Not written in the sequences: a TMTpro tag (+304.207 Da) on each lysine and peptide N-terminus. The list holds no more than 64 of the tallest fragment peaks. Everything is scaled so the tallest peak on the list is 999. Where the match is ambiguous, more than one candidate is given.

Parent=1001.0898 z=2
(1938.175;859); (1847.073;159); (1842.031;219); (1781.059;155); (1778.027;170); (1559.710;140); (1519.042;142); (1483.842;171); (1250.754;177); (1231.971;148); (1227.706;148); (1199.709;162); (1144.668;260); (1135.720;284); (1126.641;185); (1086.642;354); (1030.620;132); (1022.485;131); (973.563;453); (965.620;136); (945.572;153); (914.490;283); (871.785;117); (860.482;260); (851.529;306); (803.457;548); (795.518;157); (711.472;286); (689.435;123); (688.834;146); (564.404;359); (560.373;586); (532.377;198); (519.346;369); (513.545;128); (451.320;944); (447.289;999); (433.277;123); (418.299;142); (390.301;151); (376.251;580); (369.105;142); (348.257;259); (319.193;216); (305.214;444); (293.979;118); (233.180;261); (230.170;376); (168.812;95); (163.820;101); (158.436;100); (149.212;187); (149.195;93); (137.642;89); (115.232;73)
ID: AAIQDGLLGM(+15.99)FLK [firm, 99%]
Chemical formula: C79[13C]14H155N17[15N]4O24S; Monoisotopic mass: 2000.1626 Da; Backbone bonds with an ion: 10 of 12; Protein match: ER membrane protein complex subunit 1 (Emc1, Q8C7X2); Protein's organism: Mus musculus; Neutral mass: 2000.165 Da; Order not fixed by the main ion series: Q4-D5, G9-M10
Assigned peaks: y1 (451.320), y2 (564.404), y3 (711.472), b1 (376.251), b2 (447.289), b3 (560.373), b5 (803.457), b6 (860.482), b7 (973.563), b8 (1086.642), y5-CH4SO (851.529), b9-NH3 (1126.641), a1 (348.257), a3 (532.377), a7 (945.572), whole tag (305.214)

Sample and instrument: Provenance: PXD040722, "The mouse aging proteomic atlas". Taxonomy: Mus musculus. Conditions of this sample: strain: C57BL/6J; genotype: wild type; mixed in run: ages 6, 15, 24 and 30 months. The protease used was trypsin. The instrument was Orbitrap Fusion Lumos.